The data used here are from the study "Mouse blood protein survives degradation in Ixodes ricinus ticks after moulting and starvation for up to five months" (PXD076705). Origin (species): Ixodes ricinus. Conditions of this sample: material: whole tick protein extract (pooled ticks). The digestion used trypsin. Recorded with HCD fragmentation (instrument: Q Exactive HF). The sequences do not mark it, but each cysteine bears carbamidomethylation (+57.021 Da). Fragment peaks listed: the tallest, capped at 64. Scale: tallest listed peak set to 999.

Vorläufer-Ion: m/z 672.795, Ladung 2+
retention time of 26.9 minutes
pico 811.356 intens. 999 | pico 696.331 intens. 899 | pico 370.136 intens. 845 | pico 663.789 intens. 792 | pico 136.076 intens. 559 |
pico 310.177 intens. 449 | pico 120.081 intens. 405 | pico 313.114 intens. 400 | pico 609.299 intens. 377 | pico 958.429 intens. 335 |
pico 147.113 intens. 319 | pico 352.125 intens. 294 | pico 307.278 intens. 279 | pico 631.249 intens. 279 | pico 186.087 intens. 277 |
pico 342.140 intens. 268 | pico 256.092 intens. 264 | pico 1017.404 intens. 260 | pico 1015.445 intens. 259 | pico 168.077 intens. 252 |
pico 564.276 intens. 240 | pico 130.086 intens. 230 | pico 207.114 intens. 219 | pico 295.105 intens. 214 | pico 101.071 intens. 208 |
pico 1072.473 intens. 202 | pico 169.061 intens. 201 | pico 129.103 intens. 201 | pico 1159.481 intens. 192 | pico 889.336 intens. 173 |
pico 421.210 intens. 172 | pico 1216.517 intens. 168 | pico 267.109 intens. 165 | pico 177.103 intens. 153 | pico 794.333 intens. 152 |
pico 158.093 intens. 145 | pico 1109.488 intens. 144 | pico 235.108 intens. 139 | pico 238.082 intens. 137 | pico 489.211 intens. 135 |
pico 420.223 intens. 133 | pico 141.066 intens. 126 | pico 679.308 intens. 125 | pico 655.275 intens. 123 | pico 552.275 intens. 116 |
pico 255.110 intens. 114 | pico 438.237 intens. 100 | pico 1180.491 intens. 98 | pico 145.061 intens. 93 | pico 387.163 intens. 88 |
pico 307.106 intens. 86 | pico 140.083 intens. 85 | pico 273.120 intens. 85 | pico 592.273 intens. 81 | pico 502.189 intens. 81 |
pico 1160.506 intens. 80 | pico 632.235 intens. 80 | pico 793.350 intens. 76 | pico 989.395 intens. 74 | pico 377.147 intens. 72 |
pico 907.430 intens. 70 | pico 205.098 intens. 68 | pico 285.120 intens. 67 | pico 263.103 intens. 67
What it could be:
* QGSGGFDSGNQYK - 99%
Formula: C56H81N17O22 | Calculated mass: 1343.5742 Da | Backbone bonds with an ion: 12 of 12 | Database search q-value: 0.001 | Measured neutral mass: 1343.575 Da
Annotated peaks:
| m/z | ion |
|---|---|
| 101.071 | a1 |
| 120.081 | imm(F) |
| 129.103 | y1-H2O |
| 130.086 | y1-NH3 |
| 136.076 | imm(Y) |
| 145.061 | int(GS) |
| 147.113 | y1 |
| 158.093 | a2 |
| 168.077 | b2-H2O |
| 169.061 | b2-NH3 |
| 177.103 | int(GF-CO) |
| 186.087 | b2 |
| 205.098 | int(GF) |
| 235.108 | int(FD-CO) |
| 255.110 | b3-H2O |
| 256.092 | b3-NH3 |
| 263.103 | int(FD) |
| 273.120 | b3 |
| 310.177 | y2 |
| 313.114 | b4-NH3 |
| 370.136 | b5-NH3 |
| 377.147 | int(GGFD) |
| 387.163 | b5 |
| 420.223 | y3-H2O |
| 421.210 | y3-NH3 |
| 438.237 | y3 |
| 552.275 | y4 |
| 592.273 | y5-NH3 |
| 609.299 | y5 |
| 631.249 | b7-H2O |
| 632.235 | b7-NH3 |
| 663.789 | precursor-H2O 2+ |
| 679.308 | y6-NH3 |
| 696.331 | y6 |
| 793.350 | y7-H2O |
| 794.333 | y7-NH3 |
| 811.356 | y7 |
| 889.336 | b10-H2O |
| 958.429 | y8 |
| 1015.445 | y9 |
| 1017.404 | b11-H2O |
| 1072.473 | y10 |
| 1216.517 | y12 |